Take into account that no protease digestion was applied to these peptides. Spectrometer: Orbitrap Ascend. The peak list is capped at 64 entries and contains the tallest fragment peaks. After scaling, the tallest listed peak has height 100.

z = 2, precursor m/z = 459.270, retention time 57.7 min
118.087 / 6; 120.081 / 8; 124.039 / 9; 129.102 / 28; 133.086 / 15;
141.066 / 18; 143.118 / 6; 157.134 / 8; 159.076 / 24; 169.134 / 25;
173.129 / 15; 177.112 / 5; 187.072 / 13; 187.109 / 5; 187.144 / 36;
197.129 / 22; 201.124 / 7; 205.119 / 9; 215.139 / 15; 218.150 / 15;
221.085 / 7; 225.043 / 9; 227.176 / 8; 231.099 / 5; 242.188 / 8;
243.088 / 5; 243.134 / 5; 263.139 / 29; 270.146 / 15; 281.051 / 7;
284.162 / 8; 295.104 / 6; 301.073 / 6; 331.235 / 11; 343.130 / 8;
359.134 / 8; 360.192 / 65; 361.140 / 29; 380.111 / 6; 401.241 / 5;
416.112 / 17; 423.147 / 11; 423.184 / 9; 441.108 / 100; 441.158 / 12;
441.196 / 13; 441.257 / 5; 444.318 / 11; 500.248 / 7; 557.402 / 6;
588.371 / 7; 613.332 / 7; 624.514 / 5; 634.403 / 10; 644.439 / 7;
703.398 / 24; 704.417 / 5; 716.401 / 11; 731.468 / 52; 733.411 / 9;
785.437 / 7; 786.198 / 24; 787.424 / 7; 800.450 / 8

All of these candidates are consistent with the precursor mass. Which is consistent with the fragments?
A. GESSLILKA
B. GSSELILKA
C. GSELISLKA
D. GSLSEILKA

Which one? A, GESSLILKA. For the b and y ions, the match counts are 8 for A, 5 for B, 3 for C and 3 for D.

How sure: secure
Ions assigned: y7 at 731.468, b4 at 361.140, a2 at 159.076, y2 at 218.150, b2 at 187.072, y4 at 444.318, y3 at 331.235, b4-H2O at 343.130, y6 at 644.439, y2-NH3 at 201.124, y5 at 557.402, SSLI internal at 401.241